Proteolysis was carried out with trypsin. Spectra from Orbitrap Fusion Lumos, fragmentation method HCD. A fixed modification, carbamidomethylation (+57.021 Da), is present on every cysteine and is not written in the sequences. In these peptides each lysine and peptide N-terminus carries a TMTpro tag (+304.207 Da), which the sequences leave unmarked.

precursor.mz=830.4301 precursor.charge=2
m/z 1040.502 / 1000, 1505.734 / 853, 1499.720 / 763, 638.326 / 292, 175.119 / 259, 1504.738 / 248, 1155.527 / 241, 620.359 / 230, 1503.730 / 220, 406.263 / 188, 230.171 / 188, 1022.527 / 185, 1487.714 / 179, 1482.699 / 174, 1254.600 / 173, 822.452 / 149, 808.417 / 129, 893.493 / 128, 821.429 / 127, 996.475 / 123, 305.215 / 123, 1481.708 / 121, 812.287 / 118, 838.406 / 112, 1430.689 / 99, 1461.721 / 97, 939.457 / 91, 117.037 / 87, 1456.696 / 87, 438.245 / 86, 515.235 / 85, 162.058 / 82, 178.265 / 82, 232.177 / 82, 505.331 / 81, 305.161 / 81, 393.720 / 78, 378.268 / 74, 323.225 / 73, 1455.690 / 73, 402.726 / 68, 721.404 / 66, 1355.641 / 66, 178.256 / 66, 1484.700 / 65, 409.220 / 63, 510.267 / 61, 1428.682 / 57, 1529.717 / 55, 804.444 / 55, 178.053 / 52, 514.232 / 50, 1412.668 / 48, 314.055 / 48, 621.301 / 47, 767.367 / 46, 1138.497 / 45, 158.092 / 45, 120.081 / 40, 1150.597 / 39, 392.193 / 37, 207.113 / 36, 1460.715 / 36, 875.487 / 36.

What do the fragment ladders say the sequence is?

The precursor ion (m/z 830.4301, charge 2+) has a neutral mass of 1658.846 Da.

y ions: C-terminus first, starting mass water plus a proton (19.018):
y1 175.119: +156.101 = R
y3 409.220: +234.101 = perhaps A + Y, or F + S, or H + P (order unknown)
y4 510.267: +101.047 = T
y5 638.326: +128.059 = Q
y6 767.367: +129.041 = E
y7 838.406: +71.039 = A
y8 939.457: +101.051 = T
y9 1040.502: +101.045 = T
y10 1155.527: +115.025 = D
y11 1254.600: +99.073 = V
The whole peptide (MH+) lies 405.25 above the last y ion, matching T with the terminal +304.21

b-ion ladder, read starting at the N-terminus, from a single proton (1.007):
b1 406.263: +405.256 = T with the terminal +304.21
b2 505.331: +99.068 = V
b3 620.359: +115.028 = D
b4 721.404: +101.045 = T
b5 822.452: +101.048 = T
b6 893.493: +71.041 = A
b7 1022.527: +129.034 = E
b8 1150.597: +128.070 = Q

These singly charged ions give only part of the sequence: TVDTTAEQT[234.101]R.

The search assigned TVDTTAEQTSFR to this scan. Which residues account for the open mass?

Gap 234.101 -> SF (234.100)
The whole peptide comes to 1658.844 Da, against 1658.846 measured.

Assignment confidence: confident, 99%
Annotation:
  1040.502 y9
  638.326 y5
  175.119 y1
  1155.527 y10
  620.359 b3
  406.263 b1
  1022.527 b7
  1254.600 y11
  822.452 b5
  893.493 b6
  821.429 precursor-18(2+)
  305.215 whole tag
  838.406 y7
  939.457 y8
  505.331 b2
  305.161 y2-17
  378.268 a1
  721.404 b4
  409.220 y3
  510.267 y4
  804.444 b5-18
  621.301 y5-17
  767.367 y6
  1138.497 y10-17
  158.092 y1-17
  120.081 Imm-F
  1150.597 b8
  392.193 y3-17
  875.487 b6-18